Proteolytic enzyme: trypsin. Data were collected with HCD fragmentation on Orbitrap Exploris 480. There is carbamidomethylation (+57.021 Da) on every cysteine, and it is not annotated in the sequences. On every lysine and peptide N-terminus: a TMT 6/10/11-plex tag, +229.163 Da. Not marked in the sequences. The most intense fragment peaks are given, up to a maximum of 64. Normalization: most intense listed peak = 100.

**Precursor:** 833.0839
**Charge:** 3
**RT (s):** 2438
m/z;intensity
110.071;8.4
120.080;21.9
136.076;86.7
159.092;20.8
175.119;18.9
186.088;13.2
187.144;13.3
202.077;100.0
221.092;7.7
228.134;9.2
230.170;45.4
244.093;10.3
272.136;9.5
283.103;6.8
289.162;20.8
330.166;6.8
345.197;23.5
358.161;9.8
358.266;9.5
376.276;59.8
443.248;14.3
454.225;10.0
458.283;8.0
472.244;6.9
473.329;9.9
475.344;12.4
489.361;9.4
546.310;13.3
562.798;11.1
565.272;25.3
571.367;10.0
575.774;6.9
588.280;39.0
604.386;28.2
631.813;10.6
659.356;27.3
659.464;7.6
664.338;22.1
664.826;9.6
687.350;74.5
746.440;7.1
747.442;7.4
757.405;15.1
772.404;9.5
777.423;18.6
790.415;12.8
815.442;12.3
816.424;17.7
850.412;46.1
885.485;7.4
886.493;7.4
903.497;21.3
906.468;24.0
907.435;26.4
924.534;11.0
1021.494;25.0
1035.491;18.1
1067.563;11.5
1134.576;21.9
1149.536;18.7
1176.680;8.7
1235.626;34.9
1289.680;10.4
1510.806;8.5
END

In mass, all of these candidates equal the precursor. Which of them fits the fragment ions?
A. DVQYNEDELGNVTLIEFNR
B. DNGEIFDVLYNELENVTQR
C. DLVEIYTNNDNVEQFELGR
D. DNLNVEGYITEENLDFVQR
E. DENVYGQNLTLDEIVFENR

Answer: E
Number of matched b and y ions: 4 for A, 2 for B, 3 for C, 6 for D and 16 for E.

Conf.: 0.99
Fragment matches:
120.080,imm F
136.076,imm Y
175.119,y1
186.088,internal-GQ
221.092,internal-YG
228.134,internal-NL
230.170,cleaved tag
244.093,internal-EN
272.136,y2-NH3
289.162,y2
330.166,internal-TLD
345.197,b1
358.161,internal-LDE
443.248,internal-LTLD
565.272,y4
588.280,b3
659.356,a4
664.338,y5
687.350,b4
777.423,y6
850.412,b5
906.468,y7
907.435,b6
1021.494,y8
1035.491,b7
1134.576,y9
1149.536,b8
1235.626,y10